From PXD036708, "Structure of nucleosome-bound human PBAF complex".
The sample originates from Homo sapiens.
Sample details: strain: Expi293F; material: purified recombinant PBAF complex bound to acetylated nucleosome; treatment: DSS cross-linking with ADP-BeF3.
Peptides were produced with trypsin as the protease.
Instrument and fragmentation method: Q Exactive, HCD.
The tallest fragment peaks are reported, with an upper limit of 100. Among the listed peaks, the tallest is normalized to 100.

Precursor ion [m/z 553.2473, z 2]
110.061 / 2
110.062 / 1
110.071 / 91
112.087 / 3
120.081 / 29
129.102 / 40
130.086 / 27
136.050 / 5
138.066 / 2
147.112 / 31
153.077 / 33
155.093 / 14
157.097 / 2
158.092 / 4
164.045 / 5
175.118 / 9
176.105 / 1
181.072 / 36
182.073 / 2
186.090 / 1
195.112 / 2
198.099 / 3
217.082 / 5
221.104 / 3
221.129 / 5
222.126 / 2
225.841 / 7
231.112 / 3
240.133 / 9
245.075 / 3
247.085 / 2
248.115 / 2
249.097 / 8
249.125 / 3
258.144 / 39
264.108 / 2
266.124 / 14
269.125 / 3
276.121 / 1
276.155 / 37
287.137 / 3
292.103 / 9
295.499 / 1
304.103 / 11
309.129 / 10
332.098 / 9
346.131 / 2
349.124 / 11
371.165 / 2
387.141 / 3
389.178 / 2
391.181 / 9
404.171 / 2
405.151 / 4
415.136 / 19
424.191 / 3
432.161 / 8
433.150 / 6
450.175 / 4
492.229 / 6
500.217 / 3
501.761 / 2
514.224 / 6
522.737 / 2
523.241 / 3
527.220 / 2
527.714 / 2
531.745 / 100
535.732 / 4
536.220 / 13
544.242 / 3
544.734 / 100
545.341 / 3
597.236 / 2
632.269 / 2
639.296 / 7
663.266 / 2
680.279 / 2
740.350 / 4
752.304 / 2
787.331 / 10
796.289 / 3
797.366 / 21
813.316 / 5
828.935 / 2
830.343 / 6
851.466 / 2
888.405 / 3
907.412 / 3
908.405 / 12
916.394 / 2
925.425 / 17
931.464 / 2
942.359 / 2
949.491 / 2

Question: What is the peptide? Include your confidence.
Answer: (+43.01)-HQGTFTDEK
Certainty: highly likely, 90%

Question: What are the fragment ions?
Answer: 147.11 -> y1 | 276.16 -> y2 | 391.18 -> y3 | 492.23 -> y4 | 639.30 -> y5 | 740.35 -> y6 | 797.37 -> y7 | 925.43 -> y8 | 181.07 -> b1 | 309.13 -> b2 | 830.34 -> b7 | 129.10 -> y1-18 | 130.09 -> y1-17 | 258.14 -> y2-18 | 907.41 -> y8-18 | 908.41 -> y8-17 | 292.10 -> b2-17 | 349.12 -> b3-17 | 450.18 -> b4-17 | 597.24 -> b5-17 | 813.32 -> b7-17 | 942.36 -> b8-17 | 153.08 -> a1 | 544.24 -> parent-18^2 | 544.73 -> parent-17^2 | 217.08 -> internal TD | 221.13 -> internal TF-28 | 231.11 -> internal TF-18 | 245.08 -> internal DE | 249.13 -> internal TF | 269.13 -> internal QGT-18 | 287.14 -> internal QGT | 110.07 -> H immonium | 120.08 -> F immonium

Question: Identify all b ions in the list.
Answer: b1, b2 and b7.

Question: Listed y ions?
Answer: y1, y2, y3, y4, y5, y6, y7 and y8.

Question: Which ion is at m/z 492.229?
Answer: Identity of m/z 492.229: y4 - the last 4 residues (TDEK), charge 1+.

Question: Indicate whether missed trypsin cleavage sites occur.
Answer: There are none.